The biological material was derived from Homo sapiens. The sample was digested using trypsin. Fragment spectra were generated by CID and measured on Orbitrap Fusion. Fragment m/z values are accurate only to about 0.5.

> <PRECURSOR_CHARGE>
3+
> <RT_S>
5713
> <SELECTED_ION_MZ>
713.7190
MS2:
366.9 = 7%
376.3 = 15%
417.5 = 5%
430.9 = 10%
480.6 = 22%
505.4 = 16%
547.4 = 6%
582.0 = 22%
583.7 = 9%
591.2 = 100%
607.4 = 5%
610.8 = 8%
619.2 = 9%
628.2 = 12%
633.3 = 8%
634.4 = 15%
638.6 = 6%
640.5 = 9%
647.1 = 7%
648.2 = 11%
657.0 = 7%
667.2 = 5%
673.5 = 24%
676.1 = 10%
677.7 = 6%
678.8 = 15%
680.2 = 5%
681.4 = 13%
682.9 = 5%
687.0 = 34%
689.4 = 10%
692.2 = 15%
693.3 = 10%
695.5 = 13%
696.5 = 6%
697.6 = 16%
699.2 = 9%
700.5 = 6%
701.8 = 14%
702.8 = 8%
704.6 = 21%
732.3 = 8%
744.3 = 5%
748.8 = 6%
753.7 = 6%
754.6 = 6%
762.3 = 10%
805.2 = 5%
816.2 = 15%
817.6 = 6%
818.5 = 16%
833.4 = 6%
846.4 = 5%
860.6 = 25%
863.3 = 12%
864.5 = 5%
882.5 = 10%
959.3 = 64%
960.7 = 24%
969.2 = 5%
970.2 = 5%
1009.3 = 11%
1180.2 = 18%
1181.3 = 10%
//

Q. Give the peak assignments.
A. 591.2 y8 2+ or a3, 959.3 b6, 860.6 b5, 704.6 y10 2+, 505.4 y2, 376.3 y1, 634.4 y3, 695.5 y10-H2O 2+, 863.3 y5, 762.3 y4, 689.4 b10 2+, 882.5 b13 2+ or y13 2+, 619.2 b3, 640.5 y9 2+, 732.3 b4, 817.6 y12 2+, 846.4 y5-NH3

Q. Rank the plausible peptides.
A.
#1 (+229.16)-M(+15.99)EIIQVPGYTQEEK(+229.16) 0.99

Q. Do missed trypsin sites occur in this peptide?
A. Zero.

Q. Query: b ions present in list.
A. b3, b4, b5, b6 and b10.

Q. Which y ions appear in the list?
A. y1, y2, y3, y4, y5, y9, y10 and y12.

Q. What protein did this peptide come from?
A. Lon protease homolog 2, peroxisomal (LONP2, Q86WA8), residues 505 to 518.